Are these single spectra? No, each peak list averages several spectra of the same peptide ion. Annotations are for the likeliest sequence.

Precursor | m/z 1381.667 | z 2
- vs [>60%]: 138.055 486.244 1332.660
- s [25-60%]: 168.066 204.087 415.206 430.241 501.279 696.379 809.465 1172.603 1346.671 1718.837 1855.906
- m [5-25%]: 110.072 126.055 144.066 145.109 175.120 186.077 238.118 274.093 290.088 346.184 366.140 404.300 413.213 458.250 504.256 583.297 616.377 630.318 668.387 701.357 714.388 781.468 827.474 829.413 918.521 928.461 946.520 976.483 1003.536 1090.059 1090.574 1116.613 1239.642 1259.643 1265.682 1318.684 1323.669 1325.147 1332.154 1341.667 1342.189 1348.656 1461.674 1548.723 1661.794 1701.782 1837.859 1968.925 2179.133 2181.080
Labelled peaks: 175.120 -> y1 +R, 430.241 -> y4 +PSA, 501.279 -> y5 +A, 630.318 -> y6 +E, 701.357 -> y7 +A, 829.413 -> y8 +Q, 976.483 -> y9 +F, 1172.603 -> y11 +PV, 1259.643 -> y12 +S, 1346.671 -> y13 +S, 1461.674 -> y14 +D, 1548.723 -> y15 +S, 1661.794 -> y16 +L, 1718.837 -> y17 +G, 1855.906 -> y18 +H, 928.461 -> y18 2+, 2179.133 -> y21 +PLI, 1090.059 -> y21 2+, 346.184 -> b2 +[+144.1021]-SN, 413.213 -> y4-NH3, 1701.782 -> y17-NH3, 1837.859 -> y18-H2O, 415.206 -> b3-H3PO4, 486.244 -> b4-H3PO4, 583.297 -> b5-H3PO4, 696.379 -> b6-H3PO4, 809.465 -> b7-H3PO4, 946.520 -> b8-H3PO4, 1003.536 -> b9-H3PO4, 1116.613 -> b10-H3PO4, 1318.684 -> b12-H3PO4, 1332.660 -> precursor-H3PO4 2+, 110.072 -> imm. H, 145.109 -> tag ion, 1090.574 -> y21 2+ isotope
ID: [+144.1021]-SNS[+79.9663]APLIHGLSDSSPVFQAEAPSAR [75%] or [+144.1021]-S[+79.9663]NSAPLIHGLSDSSPVFQAEAPSAR [25%]
The fragments leave the site open.
Protein: P2R1A-PPP2R2A-interacting phosphatase regulator 1 (Pabir1, Q9DB52)
Species: Mus musculus

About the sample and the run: The material is from Mus musculus. Fragmentation mode: HCD.